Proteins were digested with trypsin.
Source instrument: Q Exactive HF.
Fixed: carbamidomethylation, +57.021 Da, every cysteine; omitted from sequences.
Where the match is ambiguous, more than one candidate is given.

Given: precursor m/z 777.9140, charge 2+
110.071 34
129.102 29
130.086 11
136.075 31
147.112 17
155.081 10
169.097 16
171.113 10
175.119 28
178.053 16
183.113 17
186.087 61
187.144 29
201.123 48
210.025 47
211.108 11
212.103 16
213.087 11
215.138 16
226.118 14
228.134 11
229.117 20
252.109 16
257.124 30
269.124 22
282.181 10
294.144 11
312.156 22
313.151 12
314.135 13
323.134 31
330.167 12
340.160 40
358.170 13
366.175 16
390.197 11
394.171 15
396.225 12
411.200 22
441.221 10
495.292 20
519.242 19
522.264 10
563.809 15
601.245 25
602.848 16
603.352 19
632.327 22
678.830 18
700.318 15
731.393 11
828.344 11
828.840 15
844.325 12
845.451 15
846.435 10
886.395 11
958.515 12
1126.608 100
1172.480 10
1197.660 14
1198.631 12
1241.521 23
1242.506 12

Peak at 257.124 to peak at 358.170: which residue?
Gap of 101.046 observed, consistent with residue mass 101.048 for threonine (T).

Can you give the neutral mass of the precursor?
1553.813 Da [(m/z − 1.00728) × 2].

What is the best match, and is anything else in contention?
ANATAPAINVIENEK
P(correct): 0.99

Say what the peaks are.
147.11 -> y(1)+, 390.20 -> y(3)+, 519.24 -> y(4)+, 632.33 -> y(5)+, 731.39 -> y(6)+, 958.52 -> y(8)+, 1126.61 -> y(10)+, 563.81 -> y(10)++, 1197.66 -> y(11)+, 186.09 -> b(2)+, 257.12 -> b(3)+, 358.17 -> b(4)+, 129.10 -> y(1)-H2O+, 130.09 -> y(1)-NH3+, 340.16 -> b(4)-H2O+, 411.20 -> b(5)-H2O+, 282.18 -> internal PAI, 396.23 -> internal PAIN, 495.29 -> internal PAINV

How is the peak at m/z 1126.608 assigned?
m/z 1126.608, ion y(10)+, the last 10 residues (PAINVIENEK), charge 1+.

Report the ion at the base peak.
The peak at m/z 1126.608 comes from y(10)+, that is, the last 10 residues (PAINVIENEK), charge 1+.